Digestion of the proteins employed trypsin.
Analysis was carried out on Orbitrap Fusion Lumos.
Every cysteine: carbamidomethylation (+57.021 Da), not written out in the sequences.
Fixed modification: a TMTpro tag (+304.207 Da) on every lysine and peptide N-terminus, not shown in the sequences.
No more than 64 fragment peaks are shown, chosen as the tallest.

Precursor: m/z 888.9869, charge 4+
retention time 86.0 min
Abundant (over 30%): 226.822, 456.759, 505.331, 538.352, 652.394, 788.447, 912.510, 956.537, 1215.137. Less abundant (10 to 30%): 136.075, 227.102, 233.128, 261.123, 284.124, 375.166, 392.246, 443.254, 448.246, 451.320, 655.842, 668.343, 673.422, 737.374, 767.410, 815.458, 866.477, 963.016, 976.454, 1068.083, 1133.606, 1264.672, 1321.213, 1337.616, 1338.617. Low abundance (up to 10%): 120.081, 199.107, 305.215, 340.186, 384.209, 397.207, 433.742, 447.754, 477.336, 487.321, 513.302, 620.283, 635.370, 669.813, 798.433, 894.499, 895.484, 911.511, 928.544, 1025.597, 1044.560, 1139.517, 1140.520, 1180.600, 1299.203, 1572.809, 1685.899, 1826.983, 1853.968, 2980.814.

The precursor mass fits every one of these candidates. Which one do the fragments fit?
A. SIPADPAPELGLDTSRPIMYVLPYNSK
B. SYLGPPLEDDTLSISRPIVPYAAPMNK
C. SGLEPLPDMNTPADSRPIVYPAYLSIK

A

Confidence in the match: 99%
Annotation:
451.320,y_1
538.352,y_2
652.394,y_3
815.458,y_4
912.510,y_5
456.759,y_5 2+
1025.597,y_6
513.302,y_6 2+
1044.560,y_15 2+
1299.203,y_20 2+
866.477,y_20 3+
392.246,b_1
505.331,b_2
673.422,b_4
788.447,b_5
956.537,b_7
963.016,b_16 2+
1068.083,b_18 2+
1133.606,b_19 2+
1215.137,b_20 2+
1264.672,b_21 2+
1321.213,b_22 2+
635.370,y_3-NH3
798.433,y_4-NH3
894.499,y_5-H2O
895.484,y_5-NH3
447.754,y_5-H2O 2+
448.246,y_5-NH3 2+
487.321,b_2-H2O
477.336,a_2
928.544,a_7
199.107,int(PE-CO)
227.102,int(PE)
233.128,int(PY-CO)
261.123,int(PY)
284.124,int(PAD)
340.186,int(PEL)
375.166,int(PYN)
397.207,int(IPAD)
136.075,immonium Y
305.215,intact tag